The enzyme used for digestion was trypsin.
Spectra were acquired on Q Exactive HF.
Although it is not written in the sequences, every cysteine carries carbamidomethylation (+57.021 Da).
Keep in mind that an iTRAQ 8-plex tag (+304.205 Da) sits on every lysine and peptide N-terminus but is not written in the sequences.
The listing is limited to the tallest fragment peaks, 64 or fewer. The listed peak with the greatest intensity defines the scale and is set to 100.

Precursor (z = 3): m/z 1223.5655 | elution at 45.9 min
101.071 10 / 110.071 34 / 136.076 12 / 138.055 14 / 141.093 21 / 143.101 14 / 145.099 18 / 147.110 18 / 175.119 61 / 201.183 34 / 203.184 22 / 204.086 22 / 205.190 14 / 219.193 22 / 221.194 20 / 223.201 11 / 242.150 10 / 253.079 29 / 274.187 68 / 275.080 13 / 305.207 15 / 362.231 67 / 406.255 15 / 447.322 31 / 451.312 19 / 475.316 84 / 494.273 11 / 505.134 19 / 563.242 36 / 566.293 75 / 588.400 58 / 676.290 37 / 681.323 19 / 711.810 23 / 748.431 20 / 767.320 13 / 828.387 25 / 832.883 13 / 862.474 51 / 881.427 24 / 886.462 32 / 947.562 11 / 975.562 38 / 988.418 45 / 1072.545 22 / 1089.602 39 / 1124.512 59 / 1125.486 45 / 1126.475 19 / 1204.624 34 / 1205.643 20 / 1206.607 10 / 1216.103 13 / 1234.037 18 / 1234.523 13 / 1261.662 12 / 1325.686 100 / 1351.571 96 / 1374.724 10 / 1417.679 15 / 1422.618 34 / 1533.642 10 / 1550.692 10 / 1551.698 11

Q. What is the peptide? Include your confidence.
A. GIICNINNGLQCNDDLQAPEHCFDYEVR
Certainty: 0.99

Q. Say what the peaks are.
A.
175.119 y1
274.187 y2
566.293 y4
681.323 y5
828.387 y6
988.418 y7
1125.486 y8
563.242 y8++
1351.571 y10
676.290 y10++
1422.618 y11
711.810 y11++
362.231 b1
475.316 b2
588.400 b3
748.431 b4
862.474 b5
975.562 b6
1089.602 b7
1533.642 y12-NH3
767.320 y12-NH3++
447.322 a2
947.562 a6
242.150 int. LQ
275.080 int. CN
505.134 int. CNDD
101.071 Q immonium
110.071 H immonium
136.076 Y immonium

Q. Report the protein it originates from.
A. Putative hemocytin (C7M84_019118, A0A3R7P7D5), residues 588 to 615.

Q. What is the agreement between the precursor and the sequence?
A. theoretical_mz=1223.5660; error=-0.4 ppm.

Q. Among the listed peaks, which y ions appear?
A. y1, y2, y4, y5, y6, y7, y8, y10 and y11.